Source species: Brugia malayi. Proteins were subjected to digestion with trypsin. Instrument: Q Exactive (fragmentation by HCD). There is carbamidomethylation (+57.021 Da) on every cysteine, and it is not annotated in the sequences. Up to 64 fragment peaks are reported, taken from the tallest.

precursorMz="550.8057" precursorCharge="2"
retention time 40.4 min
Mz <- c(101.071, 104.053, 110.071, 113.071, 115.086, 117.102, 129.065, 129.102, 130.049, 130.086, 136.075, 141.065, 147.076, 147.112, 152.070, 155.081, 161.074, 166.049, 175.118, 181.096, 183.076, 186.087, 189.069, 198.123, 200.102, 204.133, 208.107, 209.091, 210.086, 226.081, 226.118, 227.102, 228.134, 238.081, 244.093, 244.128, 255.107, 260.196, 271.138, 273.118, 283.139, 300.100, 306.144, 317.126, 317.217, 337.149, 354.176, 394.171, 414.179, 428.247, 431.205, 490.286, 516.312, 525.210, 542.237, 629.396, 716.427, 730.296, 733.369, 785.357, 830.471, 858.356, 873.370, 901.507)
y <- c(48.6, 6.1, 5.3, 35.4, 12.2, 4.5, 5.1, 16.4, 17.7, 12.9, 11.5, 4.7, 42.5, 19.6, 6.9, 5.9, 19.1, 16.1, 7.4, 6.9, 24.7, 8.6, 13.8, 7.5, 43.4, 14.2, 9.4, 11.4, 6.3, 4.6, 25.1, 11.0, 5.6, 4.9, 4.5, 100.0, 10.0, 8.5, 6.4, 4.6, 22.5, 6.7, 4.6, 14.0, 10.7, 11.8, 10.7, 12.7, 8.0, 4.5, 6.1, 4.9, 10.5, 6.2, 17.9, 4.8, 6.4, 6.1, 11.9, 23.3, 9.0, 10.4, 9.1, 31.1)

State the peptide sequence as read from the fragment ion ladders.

The precursor ion at m/z 550.8057 carries charge 2+, so its neutral mass is 1099.597 Da.

We read the y series from the C-terminus, starting from water plus a proton (19.018):
y1 147.112: +128.094 = K
y2 204.133: +57.021 = G
y3 317.217: +113.084 = L/I
y5 516.312: +199.095 = a gap (could be A + Q, in either order)
y6 629.396: +113.084 = L/I
y7 716.427: +87.031 = S
y8 830.471: +114.044 = N
y9 901.507: +71.036 = A
Subtract the last y ion from the whole peptide (MH+): 199.10 = a gap (could be A + Q, in either order)

Reading the b ions from the N-terminus, with a proton (1.007) as the start:
b2 200.102: +199.095 = a gap (could be A + Q, in either order)
b3 271.138: +71.036 = A

Combined: <199.095>ANSL<199.095>LGK. These steps give only the mass of each gap. Mass does not tell L from I, so L stands for either.

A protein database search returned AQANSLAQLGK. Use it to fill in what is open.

The gap of 199.095 is AQ, calculated 199.096.
The gap of 199.095 is AQ, calculated 199.096.
Its calculated mass is 1099.599 Da, and the precursor gives 1099.597.

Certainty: 0.99
Peak annotations: Q immonium = 101.071 | y1-H2O = 129.102 | y1-NH3 = 130.086 | y1 = 147.112 | b2-NH3 = 183.076 | b2 = 200.102 | y2 = 204.133 | int(ANS-H2O) = 255.107 | b3 = 271.138 | int(ANS) = 273.118 | y3 = 317.217 | y4-NH3 = 428.247 | y5 = 516.312 | y6 = 629.396 | y7 = 716.427 | y8 = 830.471 | y9 = 901.507